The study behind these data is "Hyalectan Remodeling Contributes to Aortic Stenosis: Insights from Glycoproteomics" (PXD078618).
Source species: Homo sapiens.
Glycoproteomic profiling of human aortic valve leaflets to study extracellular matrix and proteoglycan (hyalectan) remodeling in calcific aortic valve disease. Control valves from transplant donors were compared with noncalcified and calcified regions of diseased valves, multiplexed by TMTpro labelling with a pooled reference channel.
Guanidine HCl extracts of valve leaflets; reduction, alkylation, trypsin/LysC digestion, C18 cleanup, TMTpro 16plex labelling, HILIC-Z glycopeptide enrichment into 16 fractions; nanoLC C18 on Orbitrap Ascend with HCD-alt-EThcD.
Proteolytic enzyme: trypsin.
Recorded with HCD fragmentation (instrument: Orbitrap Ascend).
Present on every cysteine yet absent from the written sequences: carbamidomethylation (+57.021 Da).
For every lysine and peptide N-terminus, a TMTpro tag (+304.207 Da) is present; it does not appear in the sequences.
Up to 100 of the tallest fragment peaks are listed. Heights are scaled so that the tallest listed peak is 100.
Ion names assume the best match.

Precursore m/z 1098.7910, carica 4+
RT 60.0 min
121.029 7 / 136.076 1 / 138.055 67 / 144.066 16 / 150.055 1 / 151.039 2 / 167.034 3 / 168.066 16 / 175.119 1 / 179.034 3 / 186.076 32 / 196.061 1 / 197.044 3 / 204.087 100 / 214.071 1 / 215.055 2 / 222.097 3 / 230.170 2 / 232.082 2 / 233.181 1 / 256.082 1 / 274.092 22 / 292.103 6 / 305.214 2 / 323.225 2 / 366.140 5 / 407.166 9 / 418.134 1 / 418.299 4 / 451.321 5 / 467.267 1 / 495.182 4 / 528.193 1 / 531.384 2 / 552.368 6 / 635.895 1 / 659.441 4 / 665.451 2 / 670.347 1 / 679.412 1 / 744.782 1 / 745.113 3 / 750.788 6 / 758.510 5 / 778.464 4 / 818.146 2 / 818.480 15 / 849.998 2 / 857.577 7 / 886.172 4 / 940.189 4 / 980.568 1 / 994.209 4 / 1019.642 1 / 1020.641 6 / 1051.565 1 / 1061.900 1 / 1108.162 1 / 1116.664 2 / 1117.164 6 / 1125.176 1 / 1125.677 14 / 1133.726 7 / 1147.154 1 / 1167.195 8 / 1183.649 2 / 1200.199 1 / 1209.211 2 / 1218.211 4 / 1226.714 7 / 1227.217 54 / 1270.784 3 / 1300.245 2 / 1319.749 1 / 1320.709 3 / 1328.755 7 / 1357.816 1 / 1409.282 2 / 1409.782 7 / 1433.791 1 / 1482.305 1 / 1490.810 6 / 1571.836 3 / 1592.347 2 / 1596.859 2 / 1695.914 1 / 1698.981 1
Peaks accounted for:
imm Y	136.08
ox HexNAc fragment	138.06
ox HexNAc fragment	144.07
ox HexNAc-2H2O	168.07
ox HexNAc-H2O	186.08
ox HexNAc	204.09
ox NeuAc-H2O	274.09
ox NeuAc	292.10
cleaved tag	305.21
ox HexHexNAc	366.14
b1	418.30
y1	451.32
ox Hex2HexNAc	528.19
b2	531.38
y2	552.37
b8++	635.90
b3	659.44
y3	665.45
b9++	679.41
Y0+++	750.79
b4	758.51
Y1+++	818.48
b12++	850.00
b5	857.58
Y2+++	886.17
Y3+++	940.19
y6	980.57
Y4+++	994.21
b6	1020.64
Y0++	1125.68
b7	1133.73
Y1++	1227.22
b8	1270.78
Y1+Fuc++	1300.25
Y2++	1328.76
b9	1357.82
Y3++	1409.78
Y4++	1490.81
Y5++	1571.84
b12	1698.98
Peptide call: LLQVVYLHSNN(+2141.79)ITK
Confidence: fairly high
Also possible: none
PTMs: an N-glycan of composition HexNAc6Hex3Fuc1NeuAc1 on N11
Monoisotopic mass: 4391.1273 Da
Cleavages seen: 12 of 13
Protein's organism: Homo sapiens
Observed mass: 4391.135 Da